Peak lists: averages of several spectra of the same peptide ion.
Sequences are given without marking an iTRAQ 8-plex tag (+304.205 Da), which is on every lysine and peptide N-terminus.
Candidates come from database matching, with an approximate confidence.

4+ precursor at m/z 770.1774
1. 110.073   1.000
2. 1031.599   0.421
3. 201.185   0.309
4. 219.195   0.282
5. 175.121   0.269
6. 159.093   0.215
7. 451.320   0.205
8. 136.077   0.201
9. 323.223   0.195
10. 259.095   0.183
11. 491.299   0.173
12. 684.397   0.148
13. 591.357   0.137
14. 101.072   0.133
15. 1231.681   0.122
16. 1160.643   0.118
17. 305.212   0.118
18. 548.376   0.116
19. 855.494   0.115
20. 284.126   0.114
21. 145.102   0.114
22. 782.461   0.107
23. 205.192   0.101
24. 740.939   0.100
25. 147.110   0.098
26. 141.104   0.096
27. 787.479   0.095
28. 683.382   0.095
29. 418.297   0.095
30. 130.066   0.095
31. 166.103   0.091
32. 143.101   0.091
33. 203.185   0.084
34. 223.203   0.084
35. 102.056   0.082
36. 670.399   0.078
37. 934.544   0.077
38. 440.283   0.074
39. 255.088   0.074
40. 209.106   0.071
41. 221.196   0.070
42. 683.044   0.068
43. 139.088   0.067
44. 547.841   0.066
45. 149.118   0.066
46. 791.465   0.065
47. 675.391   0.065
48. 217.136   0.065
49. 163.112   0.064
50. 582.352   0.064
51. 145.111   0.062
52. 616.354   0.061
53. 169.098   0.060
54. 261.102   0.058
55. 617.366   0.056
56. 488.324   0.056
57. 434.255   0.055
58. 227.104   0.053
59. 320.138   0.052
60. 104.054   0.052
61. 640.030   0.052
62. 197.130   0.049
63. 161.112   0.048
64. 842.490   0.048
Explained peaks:
101.072 imm Q
102.056 imm E
110.073 imm H
159.093 imm W
175.121 y1
209.106 internal HA
227.104 internal EP
305.212 intact tag
434.255 b1
488.324 y4
491.299 b3^2
547.841 b4^2
582.352 b5-H2O^2
591.357 b5^2
617.366 y5
640.030 b11^3
675.391 b6-H2O^2
683.044 b12^3
683.382 b12^3 M+1
684.397 b6^2
740.939 b7^2
782.461 b8-H2O^2
787.479 y7
791.465 b8^2
855.494 b9^2
934.544 y8
1031.599 y9
1160.643 y10
1231.681 y11
Putative IDs:
1) EKDLSWITQHAEPFGIEITVR: 99%
Mods: only the fixed ones
Calculated monoisotopic mass: 3076.6807 Da
Explained intensity: 54%
Bonds covered: 16 of 20
Protein: Aminomethyltransferase (gcvT, P27248)
Protein positions: 119-139
Species: Escherichia coli

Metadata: The sample was prepared from Escherichia coli. Fragmentation by HCD.